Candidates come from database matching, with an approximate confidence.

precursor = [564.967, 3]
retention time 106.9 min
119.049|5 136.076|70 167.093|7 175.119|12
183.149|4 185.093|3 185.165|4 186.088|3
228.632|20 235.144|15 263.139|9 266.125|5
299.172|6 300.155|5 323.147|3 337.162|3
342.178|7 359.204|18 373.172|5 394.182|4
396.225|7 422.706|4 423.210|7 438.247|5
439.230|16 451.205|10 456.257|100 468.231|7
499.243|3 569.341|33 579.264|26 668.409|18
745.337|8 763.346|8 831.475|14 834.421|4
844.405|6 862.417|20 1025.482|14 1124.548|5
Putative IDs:
1. GQAH(+57.02)QPSVYVLPPSR: 0.65
2. (+57.02)-GQAHQPSVYVLPPSR: 0.10
The peaks do not settle the modification site.
Measured neutral mass: 1691.879 Da
Matched peaks under the best match:
immonium Y 136.076
y1 175.119
internal-PS 185.093
b2 186.088
y4^2 228.632
internal-VY-CO 235.144
internal-VY 263.139
internal-AH(+57.02) 266.125
internal-H(+57.02)Q 323.147
y3-NH3 342.178
y3 359.204
b7-H2O^2 373.172
internal-QAH(+57.02) 394.182
b8-H2O^2 422.706
a4 423.210
y4-H2O 438.247
y4-NH3 439.230
b4 451.205
y4 456.257
y5 569.341
b5 579.264
y6 668.409
b7-H2O 745.337
b7 763.346
y7 831.475
a8 834.421
b8-H2O 844.405
b8 862.417
b9 1025.482
b10 1124.548

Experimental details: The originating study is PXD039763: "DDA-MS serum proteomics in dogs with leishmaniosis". The sample derives from Canis lupus familiaris. Experimental condition: material: serum; extract: SCX elution 100 mM NH4HCO3. The proteins were cleaved with trypsin. The experiment used Q Exactive as its mass spectrometer.